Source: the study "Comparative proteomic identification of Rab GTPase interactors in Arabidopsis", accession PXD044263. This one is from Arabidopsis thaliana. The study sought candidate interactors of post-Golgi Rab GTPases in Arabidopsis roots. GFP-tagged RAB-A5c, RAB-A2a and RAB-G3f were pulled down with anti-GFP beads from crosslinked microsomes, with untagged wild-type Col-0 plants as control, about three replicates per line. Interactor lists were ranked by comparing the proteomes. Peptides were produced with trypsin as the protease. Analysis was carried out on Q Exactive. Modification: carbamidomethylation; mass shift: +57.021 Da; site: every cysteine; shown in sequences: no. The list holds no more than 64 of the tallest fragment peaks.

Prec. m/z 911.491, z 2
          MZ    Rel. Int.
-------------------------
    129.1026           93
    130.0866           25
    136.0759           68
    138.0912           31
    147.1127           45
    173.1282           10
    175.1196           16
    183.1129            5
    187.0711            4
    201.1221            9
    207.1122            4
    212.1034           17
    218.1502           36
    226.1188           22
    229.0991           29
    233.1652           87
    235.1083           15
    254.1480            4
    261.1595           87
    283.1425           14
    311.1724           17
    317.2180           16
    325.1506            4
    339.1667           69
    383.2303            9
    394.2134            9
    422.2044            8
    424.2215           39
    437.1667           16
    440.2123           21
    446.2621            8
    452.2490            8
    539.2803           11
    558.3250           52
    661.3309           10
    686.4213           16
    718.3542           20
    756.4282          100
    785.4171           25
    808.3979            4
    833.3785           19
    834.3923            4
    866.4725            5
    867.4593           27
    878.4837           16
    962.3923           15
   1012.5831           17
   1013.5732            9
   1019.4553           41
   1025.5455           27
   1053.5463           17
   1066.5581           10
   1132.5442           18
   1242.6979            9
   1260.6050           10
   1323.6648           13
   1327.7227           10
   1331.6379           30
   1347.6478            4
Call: LFYASDIKQPNVEVAK
P(correct): 99%
Molecular formula: C84H132N20O25 | Backbone bonds with an ion: 9 of 15 | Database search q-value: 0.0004 | Neutral mass: 1820.967 Da
Assignments:
129.1026	y1-H2O
130.0866	y1-NH3
136.0759	Imm-Y
147.1127	y1
201.1221	y2-NH3
207.1122	internal-YA-CO
212.1034	internal-PN
218.1502	y2
226.1188	internal-QP
233.1652	a2
235.1083	internal-YA
261.1595	b2
311.1724	internal-PNV
317.2180	y3
424.2215	b3
437.1667	internal-YASD
440.2123	internal-PNVE
446.2621	y4
539.2803	internal-PNVEV
756.4282	y7
866.4725	y8-H2O
867.4593	y8-NH3
1012.5831	y9
1066.5581	b9
1327.7227	y12